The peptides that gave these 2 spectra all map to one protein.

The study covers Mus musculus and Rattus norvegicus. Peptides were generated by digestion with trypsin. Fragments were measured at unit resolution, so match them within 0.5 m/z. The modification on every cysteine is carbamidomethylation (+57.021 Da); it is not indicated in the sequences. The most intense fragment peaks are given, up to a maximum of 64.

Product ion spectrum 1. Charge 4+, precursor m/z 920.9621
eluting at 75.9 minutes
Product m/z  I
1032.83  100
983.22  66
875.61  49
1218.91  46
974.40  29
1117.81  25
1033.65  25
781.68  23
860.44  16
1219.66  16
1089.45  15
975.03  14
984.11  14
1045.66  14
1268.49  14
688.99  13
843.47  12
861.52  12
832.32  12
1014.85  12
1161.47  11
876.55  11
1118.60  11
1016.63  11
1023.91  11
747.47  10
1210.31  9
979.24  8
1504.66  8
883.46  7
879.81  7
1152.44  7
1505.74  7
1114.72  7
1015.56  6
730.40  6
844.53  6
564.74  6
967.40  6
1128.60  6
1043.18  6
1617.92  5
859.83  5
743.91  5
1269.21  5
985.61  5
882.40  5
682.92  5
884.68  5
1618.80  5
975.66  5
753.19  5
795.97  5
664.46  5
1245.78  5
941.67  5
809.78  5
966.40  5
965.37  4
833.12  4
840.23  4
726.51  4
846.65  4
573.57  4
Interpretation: LNQYDLLGQTVDSGIVQSSTGEYVVMTTHFHLK - 0.99
Assignments: y18++ = 1032.83 | y17++ = 983.22 | y15++ = 875.61 | y22++ = 1218.91 | y20++ = 1117.81 | y13++ = 781.68 | b7+ = 860.44 | y19++ or b21++ = 1089.45 | b9+ = 1045.66 | y23++ = 1268.49 | b7-NH3+ = 843.47 | y14++ = 832.32 | y8+ = 1014.85 | y21++ = 1161.47 | y28+++ = 1016.63 | b6+ = 747.47 | y27+++ = 979.24 | y7+ = 883.46 | b6-NH3+ = 730.40 | b7-NH3+ isotope = 844.53 | b10-H2O+ = 1128.60 | b15+ = 1617.92 | b15+ isotope = 1618.80 | y5-NH3+ = 664.46 | b11+ = 1245.78

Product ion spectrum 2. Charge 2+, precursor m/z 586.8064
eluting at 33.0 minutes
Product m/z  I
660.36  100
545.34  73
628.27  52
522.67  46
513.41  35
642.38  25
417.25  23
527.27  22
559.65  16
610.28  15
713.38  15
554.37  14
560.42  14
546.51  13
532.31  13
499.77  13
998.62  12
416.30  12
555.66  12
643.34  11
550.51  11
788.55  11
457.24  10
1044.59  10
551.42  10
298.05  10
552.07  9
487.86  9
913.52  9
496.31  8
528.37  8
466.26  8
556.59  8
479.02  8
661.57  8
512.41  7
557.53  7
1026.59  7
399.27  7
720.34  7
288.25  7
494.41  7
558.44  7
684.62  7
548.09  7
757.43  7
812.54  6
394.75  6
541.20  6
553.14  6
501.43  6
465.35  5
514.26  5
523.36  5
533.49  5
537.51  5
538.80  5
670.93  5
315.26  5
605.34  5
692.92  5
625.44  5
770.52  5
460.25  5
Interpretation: [-17.0265]-QSWKDERLK - 0.99
Assignments: y5+ = 660.36 | y4+ = 545.34 | b5+ = 628.27 | y5-H2O+ = 642.38 | b5-H2O+ = 610.28 | y4+ isotope = 546.51 | y3+ = 416.30 | y6+ = 788.55 | b7++ = 457.24 | y8-NH3+ = 1044.59 | y7++ = 487.86 | b7+ = 913.52 | b4-NH3+ = 496.31 | b8+ = 1026.59 | y3-NH3+ = 399.27 | b6+ = 757.43 | y6++ = 394.75 | y6-H2O+ = 770.52

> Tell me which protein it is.
Gamma-aminobutyric acid receptor subunit alpha-1 (Gabra1, P62812, Mus musculus).

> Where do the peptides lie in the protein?
QSWKDERLK (94-102), LNQYDLLGQTVDSGIVQSSTGEYVVMTTHFHLK (214-246).

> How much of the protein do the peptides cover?
They cover 9% of the protein, 42 of its 455 residues.